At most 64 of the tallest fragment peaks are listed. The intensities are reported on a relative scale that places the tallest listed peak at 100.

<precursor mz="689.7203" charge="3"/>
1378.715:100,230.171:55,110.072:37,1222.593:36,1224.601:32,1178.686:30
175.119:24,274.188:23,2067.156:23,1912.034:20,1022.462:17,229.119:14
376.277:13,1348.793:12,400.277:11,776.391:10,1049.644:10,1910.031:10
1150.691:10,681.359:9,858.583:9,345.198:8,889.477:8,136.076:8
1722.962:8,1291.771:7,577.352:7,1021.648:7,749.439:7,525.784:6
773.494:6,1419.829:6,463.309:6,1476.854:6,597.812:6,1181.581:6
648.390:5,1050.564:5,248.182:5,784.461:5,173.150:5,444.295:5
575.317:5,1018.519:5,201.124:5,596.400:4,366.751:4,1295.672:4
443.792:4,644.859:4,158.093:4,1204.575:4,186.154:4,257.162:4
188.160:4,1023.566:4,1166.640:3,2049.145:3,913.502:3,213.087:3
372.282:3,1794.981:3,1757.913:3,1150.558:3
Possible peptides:
* (tmt)-DAK(tmt)LYEIGAGTSEVR	very high
Modifications: a TMT 6/10/11-plex tag on the N-terminus and a TMT 6/10/11-plex tag on K3
Precursor mass error: -1.1 ppm
Share of listed intensity explained: 39%
Backbone bonds with an ion: 11 of 14
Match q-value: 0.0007
Precursor neutral mass: 2066.139 Da
Residues whose order the peaks leave open: A2-K3, T11-E13
Peak annotations: {"immonium Y": 136.08, "y1-17": 158.09, "y1": 175.12, "intact tag": 230.17, "y2-17": 257.16, "y2": 274.19, "b1": 345.20, "b4(2+)": 443.79, "b3": 773.49, "y8": 776.39, "y9": 889.48, "y10": 1018.52, "a5": 1021.65, "b5": 1049.64, "a6": 1150.69, "b6": 1178.69, "y11": 1181.58, "b7": 1291.77, "b8": 1348.79, "b9": 1419.83, "b10": 1476.85, "y14": 1722.96, "prec": 2067.16}

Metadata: The material is from Homo sapiens. Sample conditions: strain: iPSC line with NKX2-1 GFP and SFTPC tdTomato reporters; material: iPSC-derived alveolar epithelial type 2 cells; genotype: doxycycline-inducible KRAS G12D in AAVS1; extract: whole proteome; tmt mix: doxycycline vs vehicle. Protein digestion was performed with trypsin. Instrument: Q Exactive HF-X. Fragment m/z values are singly charged equivalents where a charge could be assigned, and as recorded otherwise.